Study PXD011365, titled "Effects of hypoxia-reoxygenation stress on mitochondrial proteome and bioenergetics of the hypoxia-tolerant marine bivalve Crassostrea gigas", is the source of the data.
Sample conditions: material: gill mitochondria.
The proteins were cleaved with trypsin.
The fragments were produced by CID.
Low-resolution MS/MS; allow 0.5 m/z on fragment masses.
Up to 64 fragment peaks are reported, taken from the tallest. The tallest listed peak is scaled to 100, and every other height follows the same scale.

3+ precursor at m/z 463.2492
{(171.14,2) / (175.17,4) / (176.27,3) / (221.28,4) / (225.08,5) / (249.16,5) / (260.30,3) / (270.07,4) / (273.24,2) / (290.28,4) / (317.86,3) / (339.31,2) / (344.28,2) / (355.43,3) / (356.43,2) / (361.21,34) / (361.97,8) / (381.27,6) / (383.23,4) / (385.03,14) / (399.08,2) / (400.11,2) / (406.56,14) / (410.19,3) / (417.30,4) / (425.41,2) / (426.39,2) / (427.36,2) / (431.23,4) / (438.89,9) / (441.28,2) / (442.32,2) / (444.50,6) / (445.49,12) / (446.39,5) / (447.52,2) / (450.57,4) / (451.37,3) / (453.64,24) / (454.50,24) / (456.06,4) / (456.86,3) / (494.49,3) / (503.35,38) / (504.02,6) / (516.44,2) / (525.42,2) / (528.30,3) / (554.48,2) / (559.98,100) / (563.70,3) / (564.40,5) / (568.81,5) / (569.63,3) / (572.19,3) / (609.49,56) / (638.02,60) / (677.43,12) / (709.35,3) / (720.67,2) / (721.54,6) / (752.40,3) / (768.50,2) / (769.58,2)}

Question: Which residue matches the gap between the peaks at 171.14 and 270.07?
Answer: Measured gap 98.93 versus residue mass 99.07: a match to valine (V).

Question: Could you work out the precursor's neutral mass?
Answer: 1386.726 Da, where the mass equals 3 times (m/z − 1.00728).

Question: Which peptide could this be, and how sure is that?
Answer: LGVIEDQSNRTR
Reliability: 99%
Competing matches: none

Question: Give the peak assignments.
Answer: b2+ = 171.14, y1+ = 175.17, b3+ = 270.07, b4+ = 383.23, y10+++ = 406.56, y7++ = 438.89, y8++ = 503.35, y9++ = 559.98, y10++ = 609.49, y11++ = 638.02

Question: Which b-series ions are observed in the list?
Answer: b2, b3 and b4.

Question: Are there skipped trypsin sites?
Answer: Cleavage did not occur after R10; the total is 1.

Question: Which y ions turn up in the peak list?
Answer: y1, y7, y8, y9, y10 and y11.